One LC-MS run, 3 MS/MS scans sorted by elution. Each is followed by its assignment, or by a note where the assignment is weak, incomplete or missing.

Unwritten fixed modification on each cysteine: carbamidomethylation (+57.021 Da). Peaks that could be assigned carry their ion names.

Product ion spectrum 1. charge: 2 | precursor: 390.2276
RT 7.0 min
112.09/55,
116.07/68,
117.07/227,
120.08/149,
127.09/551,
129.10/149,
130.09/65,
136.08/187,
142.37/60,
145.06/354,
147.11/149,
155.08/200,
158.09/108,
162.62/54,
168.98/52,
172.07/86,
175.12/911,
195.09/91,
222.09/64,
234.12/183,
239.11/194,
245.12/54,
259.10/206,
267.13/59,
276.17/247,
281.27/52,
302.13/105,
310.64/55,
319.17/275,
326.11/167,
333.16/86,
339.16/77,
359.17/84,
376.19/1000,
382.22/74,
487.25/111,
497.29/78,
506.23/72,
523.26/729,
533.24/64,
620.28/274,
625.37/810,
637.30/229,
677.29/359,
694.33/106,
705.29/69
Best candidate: no peptide assigned

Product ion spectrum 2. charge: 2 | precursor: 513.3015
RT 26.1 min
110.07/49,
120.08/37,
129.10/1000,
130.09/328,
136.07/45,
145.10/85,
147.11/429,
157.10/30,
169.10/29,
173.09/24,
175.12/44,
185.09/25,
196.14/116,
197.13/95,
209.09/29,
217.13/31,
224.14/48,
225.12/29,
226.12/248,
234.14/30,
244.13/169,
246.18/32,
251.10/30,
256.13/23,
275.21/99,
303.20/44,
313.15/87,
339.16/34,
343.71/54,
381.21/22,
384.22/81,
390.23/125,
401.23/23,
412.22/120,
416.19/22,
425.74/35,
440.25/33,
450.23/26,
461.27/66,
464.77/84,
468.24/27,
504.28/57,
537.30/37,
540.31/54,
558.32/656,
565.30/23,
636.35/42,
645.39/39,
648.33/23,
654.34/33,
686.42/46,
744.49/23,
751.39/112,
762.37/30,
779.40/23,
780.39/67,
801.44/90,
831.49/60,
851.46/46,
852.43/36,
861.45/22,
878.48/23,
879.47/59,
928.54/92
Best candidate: none found

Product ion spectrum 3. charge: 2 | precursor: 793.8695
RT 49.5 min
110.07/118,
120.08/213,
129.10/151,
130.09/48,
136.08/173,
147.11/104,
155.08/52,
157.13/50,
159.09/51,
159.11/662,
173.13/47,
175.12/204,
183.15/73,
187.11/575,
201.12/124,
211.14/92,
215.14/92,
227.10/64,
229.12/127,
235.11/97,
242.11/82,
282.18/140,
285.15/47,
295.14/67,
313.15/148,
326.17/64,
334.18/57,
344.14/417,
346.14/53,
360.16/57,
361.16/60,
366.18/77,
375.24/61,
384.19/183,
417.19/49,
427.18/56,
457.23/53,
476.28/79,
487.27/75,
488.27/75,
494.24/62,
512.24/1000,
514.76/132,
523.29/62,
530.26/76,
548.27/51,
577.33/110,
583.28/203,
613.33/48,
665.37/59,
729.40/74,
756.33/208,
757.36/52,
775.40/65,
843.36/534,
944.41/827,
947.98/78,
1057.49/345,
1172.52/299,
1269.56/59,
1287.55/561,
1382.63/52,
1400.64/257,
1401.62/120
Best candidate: unidentified

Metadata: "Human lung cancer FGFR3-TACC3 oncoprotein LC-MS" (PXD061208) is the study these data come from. The sample comes from Homo sapiens. The study looks for interaction partners that may mediate oncogenesis driven by the FGFR3-TACC3 fusion in lung cancer. FLAG immunoprecipitates from A549 cells expressing FGFR3 or one of two FGFR3-TACC3 fusion variants (FTS, FTL) were analysed by label-free quantitative proteomics. RIPA lysis, anti-FLAG M2 bead immunoprecipitation, FASP trypsin digestion; nanoLC (C18, 60 min gradient) on Orbitrap Exploris 480 with FAIMS (-40/-60 V), DDA HCD, label-free. Sample conditions: strain: A549; material: cell lysate immunoprecipitate; genotype: FGFR3 overexpression; extract: anti-FLAG immunoprecipitation. The protease here was trypsin. Instrument used: Orbitrap Exploris 480. Fragmentation used: HCD.